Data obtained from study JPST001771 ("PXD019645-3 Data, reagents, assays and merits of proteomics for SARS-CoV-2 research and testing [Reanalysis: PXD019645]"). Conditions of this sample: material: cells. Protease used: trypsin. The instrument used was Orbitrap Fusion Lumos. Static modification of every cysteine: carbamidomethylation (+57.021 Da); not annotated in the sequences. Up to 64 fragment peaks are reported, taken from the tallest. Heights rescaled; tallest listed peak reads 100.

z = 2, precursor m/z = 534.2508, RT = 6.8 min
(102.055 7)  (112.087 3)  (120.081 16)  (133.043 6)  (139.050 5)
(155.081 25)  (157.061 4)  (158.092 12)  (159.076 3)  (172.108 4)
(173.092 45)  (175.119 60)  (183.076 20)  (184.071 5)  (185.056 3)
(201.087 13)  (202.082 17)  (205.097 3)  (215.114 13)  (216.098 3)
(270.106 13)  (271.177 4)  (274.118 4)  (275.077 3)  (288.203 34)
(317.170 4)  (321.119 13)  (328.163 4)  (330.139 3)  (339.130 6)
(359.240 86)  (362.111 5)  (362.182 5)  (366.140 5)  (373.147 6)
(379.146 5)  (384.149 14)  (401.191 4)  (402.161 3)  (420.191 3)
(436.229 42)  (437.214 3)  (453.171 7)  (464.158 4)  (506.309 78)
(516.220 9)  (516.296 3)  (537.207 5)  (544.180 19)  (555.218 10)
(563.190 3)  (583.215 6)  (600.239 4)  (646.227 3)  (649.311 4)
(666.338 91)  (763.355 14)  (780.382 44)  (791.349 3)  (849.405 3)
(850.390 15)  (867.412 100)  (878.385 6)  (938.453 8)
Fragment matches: 102.055 [a_1]; 112.087 [R-NH3 immonium]; 120.081 [F immonium]; 133.043 [C(cam) immonium]; 158.092 [y_1-NH3]; 159.076 [internal AS]; 173.092 [a_2]; 175.119 [y_1]; 183.076 [b_2-H2O]; 184.071 [internal SN-H2O]; 201.087 [b_2]; 202.082 [internal SN]; 270.106 [b_3-H2O]; 271.177 [y_2-NH3]; 288.203 [y_2]; 359.240 [y_3]; 362.111 [internal SNC]; 379.146 [internal CFA]; 384.149 [b_4-H2O]; 402.161 [b_4]; 506.309 [y_4]; 544.180 [b_5-H2O]; 649.311 [y_5-NH3]; 666.338 [y_5]; 763.355 [y_6-NH3]; 780.382 [y_6]; 849.405 [y_7-H2O]; 850.390 [y_7-NH3]; 867.412 [y_7]; 938.453 [y_8]
Peptide call: EASNCFAIR [99%]
Modifications: only the fixed ones; Elemental formula: C44H70N14O15S; Calculated monoisotopic mass: 1066.4866 Da; Bond coverage: 8 of 8; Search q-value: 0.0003